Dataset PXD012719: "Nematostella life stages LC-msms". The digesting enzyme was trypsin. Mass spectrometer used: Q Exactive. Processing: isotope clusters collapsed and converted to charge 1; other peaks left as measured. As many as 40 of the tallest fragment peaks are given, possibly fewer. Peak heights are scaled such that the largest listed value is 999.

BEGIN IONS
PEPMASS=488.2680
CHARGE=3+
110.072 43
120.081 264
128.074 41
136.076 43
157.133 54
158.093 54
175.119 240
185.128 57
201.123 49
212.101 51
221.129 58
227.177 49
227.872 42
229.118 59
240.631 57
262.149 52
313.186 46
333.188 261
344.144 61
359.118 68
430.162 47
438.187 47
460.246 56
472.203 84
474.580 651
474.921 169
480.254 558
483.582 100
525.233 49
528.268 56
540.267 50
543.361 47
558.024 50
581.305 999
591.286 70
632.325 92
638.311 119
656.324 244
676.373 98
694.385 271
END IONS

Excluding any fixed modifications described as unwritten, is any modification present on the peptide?
No modifications to list.

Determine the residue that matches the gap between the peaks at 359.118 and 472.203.
The spacing comes out at 113.085. That corresponds to leucine or isoleucine (L/I), residue mass 113.084.

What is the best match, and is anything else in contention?
1. QDDILALLTFASR, probability 99%

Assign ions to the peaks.
- 120.081: F immonium
- 157.133: internal LA-CO
- 158.093: y1-NH3
- 175.119: y1
- 185.128: internal LA
- 201.123: internal DI-CO
- 227.177: internal IL
- 229.118: internal DI
- 240.631: y4 2+
- 262.149: y2
- 333.188: y3
- 344.144: internal DDI
- 359.118: b3
- 472.203: b4
- 480.254: y4
- 581.305: y5
- 638.311: b6-H2O
- 656.324: b6
- 676.373: y6-H2O
- 694.385: y6

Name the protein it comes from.
FAM124 domain-containing protein (NEMVEDRAFT_v1g244535, A7SDN5), residues 146 to 158.